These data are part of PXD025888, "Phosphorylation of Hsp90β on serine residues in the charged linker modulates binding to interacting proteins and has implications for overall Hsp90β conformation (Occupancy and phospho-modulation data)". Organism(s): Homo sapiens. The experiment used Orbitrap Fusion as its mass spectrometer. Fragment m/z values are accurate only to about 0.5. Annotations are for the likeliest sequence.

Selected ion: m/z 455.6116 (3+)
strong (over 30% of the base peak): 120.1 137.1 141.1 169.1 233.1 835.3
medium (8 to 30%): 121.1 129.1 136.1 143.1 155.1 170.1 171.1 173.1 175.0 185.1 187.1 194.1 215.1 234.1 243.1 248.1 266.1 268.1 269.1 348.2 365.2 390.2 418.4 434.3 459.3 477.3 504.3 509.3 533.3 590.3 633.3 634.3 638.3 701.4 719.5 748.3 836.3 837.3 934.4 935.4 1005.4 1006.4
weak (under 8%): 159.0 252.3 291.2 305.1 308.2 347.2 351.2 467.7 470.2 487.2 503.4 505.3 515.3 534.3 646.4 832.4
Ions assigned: 155.1 = y1 +K(+8), 291.2 = y2 +K(+8), 348.2 = y3 +G, 477.3 = y4 +E, 590.3 = y5 +L, 719.5 = y6 +E, 832.4 = y7 +L, 266.1 = b2 +K(+8)E, 434.3 = b4 +PA, 533.3 = b5 +V, 646.4 = b6 +L, 509.3 = b9^2 +ELE, 137.1 = y1-H2O, 459.3 = y4-H2O, 701.4 = y6-H2O, 351.2 = y6-H2O^2, 248.1 = b2-H2O, 515.3 = b5-H2O, 534.3 = b5 isotope
Potential peptides:
1) K(+8)EPAVLELEGK(+8)K(+8) [0.99]
Chemical formula: C42[13C]18H105N9[15N]6O19